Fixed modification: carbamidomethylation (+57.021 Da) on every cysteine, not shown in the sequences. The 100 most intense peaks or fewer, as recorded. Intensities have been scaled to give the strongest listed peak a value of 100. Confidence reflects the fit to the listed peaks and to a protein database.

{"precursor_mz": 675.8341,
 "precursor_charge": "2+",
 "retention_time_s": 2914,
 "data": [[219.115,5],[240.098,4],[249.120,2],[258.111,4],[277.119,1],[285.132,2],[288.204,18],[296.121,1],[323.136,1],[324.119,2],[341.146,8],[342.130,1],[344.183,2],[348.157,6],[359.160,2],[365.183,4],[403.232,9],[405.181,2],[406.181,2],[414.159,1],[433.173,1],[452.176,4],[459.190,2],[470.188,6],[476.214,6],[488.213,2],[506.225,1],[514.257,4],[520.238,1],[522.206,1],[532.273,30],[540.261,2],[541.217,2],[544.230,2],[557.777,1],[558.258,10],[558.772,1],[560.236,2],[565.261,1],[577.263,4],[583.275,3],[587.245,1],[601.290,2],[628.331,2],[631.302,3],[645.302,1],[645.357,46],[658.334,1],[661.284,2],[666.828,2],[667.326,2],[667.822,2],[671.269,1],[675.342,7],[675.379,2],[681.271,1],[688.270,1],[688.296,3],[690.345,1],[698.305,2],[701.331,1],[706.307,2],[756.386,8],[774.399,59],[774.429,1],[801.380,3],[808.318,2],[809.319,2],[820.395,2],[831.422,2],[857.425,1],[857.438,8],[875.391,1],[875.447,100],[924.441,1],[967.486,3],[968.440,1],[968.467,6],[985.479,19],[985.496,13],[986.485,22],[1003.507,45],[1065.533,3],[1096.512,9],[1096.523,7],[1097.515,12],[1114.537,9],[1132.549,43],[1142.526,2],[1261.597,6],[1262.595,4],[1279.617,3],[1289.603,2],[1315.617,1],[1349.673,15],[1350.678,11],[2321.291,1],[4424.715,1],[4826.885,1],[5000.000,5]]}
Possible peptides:
* AFEQTELEDLR (confidence 0.99)
Theoretical neutral mass: 1349.6463 Da
Precursor error: +5.4 ppm
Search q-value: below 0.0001
Neutral mass: 1349.654 Da
What each peak is: 219.12 b(2), 240.10 int(EQ-H2O), 258.11 int(EQ), 277.12 int(FE), 288.20 y(2), 344.18 int(TEL), 348.16 b(3), 403.23 y(3), 405.18 int(FEQ), 459.19 b(4)-NH3, 476.21 b(4), 506.23 int(FEQT), 532.27 y(4), 557.78 y(9)-H2O^2+, 560.24 b(5)-NH3, 577.26 b(5), 628.33 y(5)-NH3, 631.30 y(10)-H2O^2+, 645.36 y(5), 666.83 parent-H2O^2+, 667.33 parent-H2O^2+ isotope, 667.82 parent-H2O^2+ 2nd isotope, 688.30 b(6)-H2O, 706.31 b(6), 756.39 y(6)-H2O, 774.40 y(6), 801.38 b(7)-H2O, 857.44 y(7)-H2O, 875.45 y(7), 985.50 y(8)-H2O, 986.49 y(8)-NH3, 1003.51 y(8), 1114.54 y(9)-H2O, 1132.55 y(9), 1261.60 y(10)-H2O, 1262.60 y(10)-H2O isotope, 1279.62 y(10)

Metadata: Derived from Adineta vaga. Recorded for this sample: material: whole animal soluble protein extract. Peptides were produced with trypsin as the protease. The spectra were recorded on timsTOF Pro.